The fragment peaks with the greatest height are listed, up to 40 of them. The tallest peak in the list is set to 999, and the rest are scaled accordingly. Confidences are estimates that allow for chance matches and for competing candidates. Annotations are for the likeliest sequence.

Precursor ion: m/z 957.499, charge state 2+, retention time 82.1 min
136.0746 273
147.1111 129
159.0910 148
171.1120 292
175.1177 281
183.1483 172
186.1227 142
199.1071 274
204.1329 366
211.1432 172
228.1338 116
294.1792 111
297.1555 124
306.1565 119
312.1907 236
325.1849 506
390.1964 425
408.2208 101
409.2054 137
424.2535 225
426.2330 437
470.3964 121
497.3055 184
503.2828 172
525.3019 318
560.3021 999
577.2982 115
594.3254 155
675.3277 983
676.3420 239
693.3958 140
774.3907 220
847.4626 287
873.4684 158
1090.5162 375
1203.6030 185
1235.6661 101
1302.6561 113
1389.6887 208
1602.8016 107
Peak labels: 560.3021: y6 | 675.3277: y7 | 325.1849: internal PLN | 426.2330: b4 | 390.1964: y4 | 1090.5162: y11 | 204.1329: y2 | 525.3019: b5 | 171.1120: a2 | 199.1071: b2 | 312.1907: b3 | 424.2535: internal PLNV | 774.3907: y8 | 1389.6887: y14 | 1203.6030: y12 | 497.3055: a5 | 211.1432: internal PL | 183.1483: internal PL-CO | 503.2828: y5 | 873.4684: y9 | 594.3254: b6-H2O | 186.1227: y2-H2O | 693.3958: b7-H2O | 409.2054: b4-NH3 | 147.1111: y1 | 228.1338: internal LN | 1302.6561: y13 | 294.1792: b3-H2O | 1602.8016: y16 | 408.2208: b4-H2O
Possible peptides:
1) TPLNVSVLGC[+57.0215]VVN[+0.9840]GIGEGK | 0.99
Mods: carbamidomethylation on C10 and deamidation on N13
Elemental formula: C82H140N22O28S
Share of listed intensity explained: 82%
Cleavages seen: 15 of 18
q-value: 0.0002
Protein: 4-hydroxy-3-methylbut-2-en-1-yl diphosphate synthase (flavodoxin) (ispG, A0A0K2G879)
Protein positions: 291-309
Taxon: Nitrospira moscoviensis

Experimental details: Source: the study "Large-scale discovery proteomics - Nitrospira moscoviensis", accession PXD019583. organism=Nitrospira moscoviensis. Sample details: run type: fraction series; strain: M-1; genome: NZ_CP011801.1; material: cells; medium: NOB mineral salts medium with nitrite; setting: membrane bioreactor, steady state; extract: soluble protein fraction, high pH reversed-phase fractionated; fraction: high pH fraction 6. Proteolysis was carried out with trypsin. The instrument used was Q Exactive.